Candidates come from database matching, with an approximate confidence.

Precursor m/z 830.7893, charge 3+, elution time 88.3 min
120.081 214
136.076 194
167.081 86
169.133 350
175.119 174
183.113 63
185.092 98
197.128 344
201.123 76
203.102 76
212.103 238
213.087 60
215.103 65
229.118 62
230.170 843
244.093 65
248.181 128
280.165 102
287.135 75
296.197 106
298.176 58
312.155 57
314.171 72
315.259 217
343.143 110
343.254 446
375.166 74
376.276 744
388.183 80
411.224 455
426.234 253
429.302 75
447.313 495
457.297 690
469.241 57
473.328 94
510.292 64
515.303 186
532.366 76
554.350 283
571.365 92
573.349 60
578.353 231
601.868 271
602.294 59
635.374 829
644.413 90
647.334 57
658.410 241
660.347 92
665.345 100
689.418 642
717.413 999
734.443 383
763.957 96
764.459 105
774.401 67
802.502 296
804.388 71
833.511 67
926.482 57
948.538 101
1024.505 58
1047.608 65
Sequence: TTGQVTSFPSLQPVVDVVGMAK[+229.1629]
Probability correct: 0.90
PTMs: a TMT 6/10/11-plex tag on K22 | Chemical formula: C108[13C]4H185N26[15N]O34S | Calculated monoisotopic mass: 2489.3403 Da | Error: +2.3 ppm | From protein: Vitellogenin (Vg, A9ZQ48) | Precursor neutral mass: 2489.346 Da | Order taken from the database: G3-Q4, V5-V14
Matched peaks: 376.276 [y1], 447.313 [y2], 578.353 [y3], 635.374 [y4], 734.443 [y5], 833.511 [y6], 948.538 [y7], 1047.608 [y8], 203.102 [b2], 388.183 [b4], 429.302 [y2-H2O], 717.413 [y5-NH3], 515.303 [y8-H2O 2+], 185.092 [b2-H2O], 469.241 [b5-H2O], 804.388 [b8-H2O], 280.165 [int. PSL-H2O], 287.135 [int. TGQ], 296.197 [int. PVV], 298.176 [int. PSL], 314.171 [int. VVD], 411.224 [int. PVVD], 426.234 [int. PSLQ], 510.292 [int. PVVDV], 120.081 [immonium F], 230.170 [whole tag]

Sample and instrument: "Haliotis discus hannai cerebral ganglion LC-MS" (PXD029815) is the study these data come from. The sample under study is from Haliotis discus hannai. Conditions of this sample: run type: fraction series; material: cerebral ganglion; time of day: 00:00 (group D) and 12:00 (group L) mixed in TMT set. The peptides come from proteins digested with trypsin. MS/MS on LTQ FT, fragmentation by HCD.